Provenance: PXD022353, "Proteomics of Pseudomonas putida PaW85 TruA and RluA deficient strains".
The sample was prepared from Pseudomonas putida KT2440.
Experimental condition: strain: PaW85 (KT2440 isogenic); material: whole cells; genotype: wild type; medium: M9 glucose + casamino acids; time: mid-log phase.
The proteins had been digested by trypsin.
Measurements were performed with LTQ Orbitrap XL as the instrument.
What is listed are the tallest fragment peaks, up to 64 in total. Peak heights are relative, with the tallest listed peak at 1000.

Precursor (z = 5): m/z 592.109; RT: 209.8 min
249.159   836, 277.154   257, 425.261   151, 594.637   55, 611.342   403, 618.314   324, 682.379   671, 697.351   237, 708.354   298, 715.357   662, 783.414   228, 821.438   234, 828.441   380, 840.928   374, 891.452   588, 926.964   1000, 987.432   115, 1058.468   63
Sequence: LAKDADTIYLATDLDREGEAIAWHLR (good, 90%)
PTMs: none; Elemental formula: C131H206N36O42; Calculated mass: 2955.5090 Da; Explained intensity: 90%; Backbone bonds with an ion: 9 of 25; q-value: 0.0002; Protein: DNA topoisomerase 1 (topA, Q88KZ9); Neutral mass: 2955.509 Da; Order taken from the database: L1-T7, Y9-L10, L14-I21, H24-R26
Peak assignments:
926.964	y16 2+
249.159	int IY-CO
682.379	y5
715.357	b7
891.452	y15 2+
611.342	y4
828.441	b8
840.928	y14 2+
618.314	y16 3+
277.154	int IY
697.351	b7-H2O
783.414	y13 2+
425.261	y3
594.637	y15 3+